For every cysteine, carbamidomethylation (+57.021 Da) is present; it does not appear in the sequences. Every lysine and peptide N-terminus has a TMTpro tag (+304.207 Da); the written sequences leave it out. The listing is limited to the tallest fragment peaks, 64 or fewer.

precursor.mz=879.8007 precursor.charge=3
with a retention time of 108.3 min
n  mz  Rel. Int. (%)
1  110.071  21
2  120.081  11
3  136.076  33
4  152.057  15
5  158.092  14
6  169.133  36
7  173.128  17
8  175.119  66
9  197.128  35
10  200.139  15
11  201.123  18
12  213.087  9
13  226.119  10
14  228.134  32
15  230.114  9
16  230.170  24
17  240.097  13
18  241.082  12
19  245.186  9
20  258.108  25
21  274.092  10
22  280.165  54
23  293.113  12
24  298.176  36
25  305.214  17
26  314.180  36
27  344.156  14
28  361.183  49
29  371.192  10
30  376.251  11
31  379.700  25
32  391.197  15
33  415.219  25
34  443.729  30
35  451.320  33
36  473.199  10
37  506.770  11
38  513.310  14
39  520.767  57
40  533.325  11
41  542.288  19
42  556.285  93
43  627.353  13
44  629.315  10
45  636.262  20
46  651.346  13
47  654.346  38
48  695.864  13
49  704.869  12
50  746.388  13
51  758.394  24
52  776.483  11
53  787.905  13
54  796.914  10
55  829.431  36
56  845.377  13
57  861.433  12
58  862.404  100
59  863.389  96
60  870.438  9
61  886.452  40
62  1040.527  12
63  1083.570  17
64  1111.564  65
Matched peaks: 245.19 y2 +IL, 376.25 b1 +A, 513.31 b2 +H, 627.35 b3 +N, 314.18 b3²⁺, 758.39 b4 +M, 379.70 b4²⁺, 829.43 b5 +A, 415.22 b5²⁺, 886.45 b6 +G, 443.73 b6²⁺, 1040.53 b8 +PG, 520.77 b8²⁺, 1111.56 b9 +A, 556.29 b9²⁺, 654.35 b11²⁺ +PV, 704.87 b12²⁺ +T, 870.44 b15²⁺ +TTE, 695.86 b12-H2O²⁺, 746.39 b13-H2O²⁺, 796.91 b14-H2O²⁺, 861.43 b15-H2O²⁺, 1083.57 a9, 226.12 AGP internal, 280.17 PVT-H2O internal, 298.18 PVT internal, 371.19 QEI internal, 629.32 PVTTTE internal, 110.07 Imm-H, 305.21 tag ion
Candidate sequences: {"AHNMAGPGAPVTTTEPVTVQEIL": "99%"}
Mods: only the fixed ones
Formula: C109[13C]7H190N28[15N]2O37S
Calculated mass: 2636.3804 Da
Error: -0.1 ppm
Intensity explained: 48%
Backbone bonds with an ion: 12 of 22
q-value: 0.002
Source protein: Myosin-binding protein C, cardiac-type (MYBPC3, Q14896)
Measured neutral mass: 2636.380 Da
Residues whose order the peaks leave open: P7-G8, P10-V11, T13-E15, P16-E21

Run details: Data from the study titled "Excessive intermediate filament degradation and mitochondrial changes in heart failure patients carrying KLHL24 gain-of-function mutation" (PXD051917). The sample material stems from Homo sapiens. Proteolysis: trypsin. The instrument was Orbitrap Exploris 480, and the fragmentation method was HCD.